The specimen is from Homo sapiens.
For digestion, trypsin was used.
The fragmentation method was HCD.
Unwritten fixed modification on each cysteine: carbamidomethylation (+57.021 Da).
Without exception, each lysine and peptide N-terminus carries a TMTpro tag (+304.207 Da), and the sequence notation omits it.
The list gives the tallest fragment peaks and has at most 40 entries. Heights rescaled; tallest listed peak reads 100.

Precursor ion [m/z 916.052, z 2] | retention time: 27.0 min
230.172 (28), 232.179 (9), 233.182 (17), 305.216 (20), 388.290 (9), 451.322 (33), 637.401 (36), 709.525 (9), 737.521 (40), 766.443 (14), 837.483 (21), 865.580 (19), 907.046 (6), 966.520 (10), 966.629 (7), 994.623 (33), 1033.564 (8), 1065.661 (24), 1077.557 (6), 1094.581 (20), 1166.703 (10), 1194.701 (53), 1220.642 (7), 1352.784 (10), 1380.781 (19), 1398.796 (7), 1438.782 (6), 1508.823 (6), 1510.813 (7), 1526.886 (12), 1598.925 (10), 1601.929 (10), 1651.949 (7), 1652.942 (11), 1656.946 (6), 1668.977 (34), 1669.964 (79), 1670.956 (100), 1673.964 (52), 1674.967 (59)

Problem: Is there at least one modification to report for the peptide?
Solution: No, nothing to report.

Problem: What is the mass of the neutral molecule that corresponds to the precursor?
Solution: Computed: 1830.089 Da. Method: (m/z − 1.00728) × 2.

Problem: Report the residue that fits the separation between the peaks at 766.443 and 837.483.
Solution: The gap amounts to 71.040; the matching residue is alanine (A) at residue mass 71.037.

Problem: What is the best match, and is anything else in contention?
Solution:
#1 KQEAEWK (99%)

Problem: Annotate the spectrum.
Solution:
451.322 y1
637.401 y2
766.443 y3
837.483 y4
966.520 y5
1094.581 y6
737.521 b1
865.580 b2
994.623 b3
1065.661 b4
1194.701 b5
1380.781 b6
1077.557 y6-NH3
709.525 a1
966.629 a3
1166.703 a5
1352.784 a6
907.046 precursor-H2O^2
305.216 whole tag

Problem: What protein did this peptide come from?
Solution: Clathrin light chain A (CLTA, P09496), residues 130 to 136.

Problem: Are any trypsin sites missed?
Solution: Total missed: 1 (after K1).

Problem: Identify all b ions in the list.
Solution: b1, b2, b3, b4, b5 and b6.